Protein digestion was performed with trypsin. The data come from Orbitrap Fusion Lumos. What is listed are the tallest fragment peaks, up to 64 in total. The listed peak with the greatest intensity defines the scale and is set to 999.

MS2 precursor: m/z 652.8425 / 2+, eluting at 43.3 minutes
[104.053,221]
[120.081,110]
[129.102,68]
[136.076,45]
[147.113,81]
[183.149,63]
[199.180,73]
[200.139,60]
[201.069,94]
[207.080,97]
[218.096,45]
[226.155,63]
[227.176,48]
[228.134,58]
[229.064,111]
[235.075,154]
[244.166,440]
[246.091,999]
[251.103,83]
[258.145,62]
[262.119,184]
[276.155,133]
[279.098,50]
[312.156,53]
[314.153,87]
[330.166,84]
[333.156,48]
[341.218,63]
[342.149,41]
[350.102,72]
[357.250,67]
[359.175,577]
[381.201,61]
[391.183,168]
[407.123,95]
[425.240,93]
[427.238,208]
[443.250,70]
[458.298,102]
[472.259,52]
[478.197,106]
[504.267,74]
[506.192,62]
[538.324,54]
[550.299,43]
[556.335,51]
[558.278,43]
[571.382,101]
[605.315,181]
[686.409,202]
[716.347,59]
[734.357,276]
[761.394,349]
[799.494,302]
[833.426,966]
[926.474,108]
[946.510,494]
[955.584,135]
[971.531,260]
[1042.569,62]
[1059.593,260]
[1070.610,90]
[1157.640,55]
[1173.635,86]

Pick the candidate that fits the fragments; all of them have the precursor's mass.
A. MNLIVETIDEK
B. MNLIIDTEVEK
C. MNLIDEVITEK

MNLIVETIDEK (A). The number of matched b and y ions is 13 for A, 11 for B and 9 for C.

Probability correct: 99%
Annotated peaks:
- 147.113: y1
- 276.155: y2
- 391.183: y3
- 504.267: y4
- 605.315: y5
- 734.357: y6
- 833.426: y7
- 946.510: y8
- 1059.593: y9
- 1173.635: y10
- 246.091: b2
- 359.175: b3
- 472.259: b4
- 129.102: y1-H2O
- 258.145: y2-H2O
- 716.347: y6-H2O
- 1042.569: y9-NH3
- 229.064: b2-NH3
- 342.149: b3-NH3
- 218.096: a2
- 199.180: int(LI-CO)
- 200.139: int(NL-CO)
- 227.176: int(LI)
- 228.134: int(NL)
- 312.156: int(VET-H2O)
- 330.166: int(VET)
- 341.218: int(NLI)
- 443.250: int(IVET)
- 104.053: imm. M
Probably mixed in: M[Oxidation]SDGVLNITLPK (2+, m/z 652.35): b2 235.075, y2 244.166, b3 350.102, y3 357.250, b4 407.123, y4 458.298, b5 506.192, y5 571.382